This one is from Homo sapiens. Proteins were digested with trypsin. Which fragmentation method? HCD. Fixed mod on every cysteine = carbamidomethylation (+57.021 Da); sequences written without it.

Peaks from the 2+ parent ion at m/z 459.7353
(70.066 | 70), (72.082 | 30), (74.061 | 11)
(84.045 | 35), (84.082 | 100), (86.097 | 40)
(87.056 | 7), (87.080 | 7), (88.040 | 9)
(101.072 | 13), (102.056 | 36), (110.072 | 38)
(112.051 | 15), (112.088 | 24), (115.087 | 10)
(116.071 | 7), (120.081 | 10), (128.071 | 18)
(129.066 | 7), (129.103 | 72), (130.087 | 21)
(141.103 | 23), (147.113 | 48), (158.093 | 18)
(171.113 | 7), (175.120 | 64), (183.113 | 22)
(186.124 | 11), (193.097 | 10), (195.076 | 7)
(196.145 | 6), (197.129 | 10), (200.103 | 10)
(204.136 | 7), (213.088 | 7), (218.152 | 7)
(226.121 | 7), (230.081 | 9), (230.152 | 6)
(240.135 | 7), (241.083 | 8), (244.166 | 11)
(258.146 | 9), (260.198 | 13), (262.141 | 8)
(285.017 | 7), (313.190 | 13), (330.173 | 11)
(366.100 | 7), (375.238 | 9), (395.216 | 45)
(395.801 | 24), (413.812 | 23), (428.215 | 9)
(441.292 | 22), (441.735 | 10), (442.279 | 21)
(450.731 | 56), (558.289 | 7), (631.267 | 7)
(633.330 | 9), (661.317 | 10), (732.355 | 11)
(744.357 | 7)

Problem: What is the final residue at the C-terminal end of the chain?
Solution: Arginine, symbol R.

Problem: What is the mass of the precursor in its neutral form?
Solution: 917.456 Da = 2 × (m/z − 1.00728).

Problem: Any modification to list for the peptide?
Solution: Modifications to report: none.

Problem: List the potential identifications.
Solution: EREESLR, probability 0.95

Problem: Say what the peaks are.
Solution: y1 +R 175.12, y3 +SL 375.24, y5 +EE 633.33, y6++ +R 395.22, b5 631.27, b6 +L 744.36, y1-NH3 158.09, a1 102.06, precursor-H2O++ 450.73, E-H2O immonium 84.05, L/I immonium 86.10, R-NH3 immonium 112.09

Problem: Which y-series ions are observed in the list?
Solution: y1, y3, y5 and y6.

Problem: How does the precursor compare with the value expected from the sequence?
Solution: By calculation the m/z is 459.7356, which means an error of -0.7 ppm.

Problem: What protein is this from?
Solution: Uncharacterized protein MISP3 (MISP3, Q96FF7), residues 14 to 20; number of other genes with the same peptide: 1.

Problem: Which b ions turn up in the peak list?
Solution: b5 and b6.